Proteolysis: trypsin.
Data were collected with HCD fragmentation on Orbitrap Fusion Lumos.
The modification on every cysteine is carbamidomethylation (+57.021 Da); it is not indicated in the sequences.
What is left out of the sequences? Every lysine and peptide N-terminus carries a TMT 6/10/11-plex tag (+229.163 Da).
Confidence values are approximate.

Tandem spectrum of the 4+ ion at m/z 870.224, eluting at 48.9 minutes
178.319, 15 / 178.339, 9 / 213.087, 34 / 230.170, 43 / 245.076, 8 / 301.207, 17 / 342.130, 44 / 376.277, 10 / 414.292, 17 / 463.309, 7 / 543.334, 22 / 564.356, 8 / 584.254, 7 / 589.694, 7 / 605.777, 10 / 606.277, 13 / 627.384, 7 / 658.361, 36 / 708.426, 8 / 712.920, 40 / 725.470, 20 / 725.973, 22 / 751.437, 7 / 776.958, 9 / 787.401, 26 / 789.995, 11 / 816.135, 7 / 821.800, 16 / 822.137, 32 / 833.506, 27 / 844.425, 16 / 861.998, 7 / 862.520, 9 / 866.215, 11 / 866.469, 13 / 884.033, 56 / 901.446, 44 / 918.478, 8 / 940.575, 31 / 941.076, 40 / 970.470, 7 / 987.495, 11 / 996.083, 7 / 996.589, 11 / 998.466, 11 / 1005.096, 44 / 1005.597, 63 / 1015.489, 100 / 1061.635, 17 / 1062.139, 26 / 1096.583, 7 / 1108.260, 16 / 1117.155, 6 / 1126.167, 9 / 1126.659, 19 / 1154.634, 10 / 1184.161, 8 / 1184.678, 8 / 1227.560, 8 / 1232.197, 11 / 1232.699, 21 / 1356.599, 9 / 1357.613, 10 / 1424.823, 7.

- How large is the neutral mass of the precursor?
  3476.867 Da [(m/z − 1.00728) × 4].

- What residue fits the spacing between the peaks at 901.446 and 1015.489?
  The spacing comes out at 114.043. That corresponds to asparagine (N), residue mass 114.043.

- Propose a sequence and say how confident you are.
  AIEDEGGNPDEIEITSEGNKKTSK (confidence 0.99)

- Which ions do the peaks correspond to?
  * 1015.489 = b8
* 1005.597 = y12^2+ isotope
* 884.033 = y10^2+
* 1005.096 = y12^2+
* 342.130 = internal-PDE
* 901.446 = b7
* 230.170 = tag ion
* 941.076 = y11^2+ isotope
* 658.361 = b4
* 213.087 = internal-PD
* 822.137 = y16^3+ isotope
* 940.575 = y11^2+
* 833.506 = y9^2+
* 1062.139 = y13^2+ isotope
* 787.401 = b5
* 543.334 = b3
* 725.973 = y7^2+ isotope
* 1232.699 = y16^2+ isotope
* 725.470 = y7^2+
* 1126.659 = y14^2+ isotope
* 1061.635 = y13^2+
* 301.207 = b1
* 414.292 = b2
* 821.800 = y16^3+
* 844.425 = b6
* 1232.197 = y16^2+
* 987.495 = a8
* 996.589 = y12-NH3^2+
* 789.995 = y8^2+
* 998.466 = b8-NH3
* 1357.613 = b11 isotope
* 376.277 = y1
* 1126.167 = y14^2+
* 1356.599 = b11
* 1227.560 = b10
* 564.356 = y3
* 245.076 = internal-ED
* 589.694 = y10^3+
* 996.083 = y12-H2O^2+
* 584.254 = internal-PDEIE
* 463.309 = y2
* 627.384 = y11^3+
* 1117.155 = y14-H2O^2+

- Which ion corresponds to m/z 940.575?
  That's y11^2+ at m/z 940.575, in other words the last 11 residues (ITSEGNKKTSK), charge 2+.

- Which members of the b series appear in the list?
  b1, b2, b3, b4, b5, b6, b7, b8, b10 and b11.